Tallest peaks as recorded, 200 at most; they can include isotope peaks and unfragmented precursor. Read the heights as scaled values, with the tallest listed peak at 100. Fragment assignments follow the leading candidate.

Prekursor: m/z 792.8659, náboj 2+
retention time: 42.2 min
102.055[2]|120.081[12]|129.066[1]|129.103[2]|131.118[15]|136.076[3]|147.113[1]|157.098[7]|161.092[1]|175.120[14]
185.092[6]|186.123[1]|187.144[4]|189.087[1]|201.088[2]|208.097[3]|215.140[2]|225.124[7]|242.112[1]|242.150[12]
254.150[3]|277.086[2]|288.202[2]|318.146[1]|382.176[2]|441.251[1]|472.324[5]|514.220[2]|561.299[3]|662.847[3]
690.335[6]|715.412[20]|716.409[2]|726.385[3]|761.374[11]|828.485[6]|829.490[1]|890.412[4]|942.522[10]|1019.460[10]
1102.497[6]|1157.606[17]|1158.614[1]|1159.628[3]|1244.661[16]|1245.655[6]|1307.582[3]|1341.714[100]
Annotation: 175.120 y1; 561.299 y5; 690.335 y6; 761.374 y7; 890.412 y8; 1019.460 y9; 215.140 b2; 1102.497 y10-CH4SO; 254.150 b3-H2O; 187.144 a2; 102.055 imm(E); 120.081 imm(F)
Possible identities:
1. ITGFM(+15.99)EEAEGELSR [secure, 98%]
Calculated monoisotopic mass: 1583.7137 Da | Precursor error: +2.2 ppm | Intensity explained: 22% | Cleavages seen: 7 of 13

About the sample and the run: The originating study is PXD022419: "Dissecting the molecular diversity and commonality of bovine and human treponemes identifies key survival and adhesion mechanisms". Digestion: trypsin. Data were collected on Q Exactive.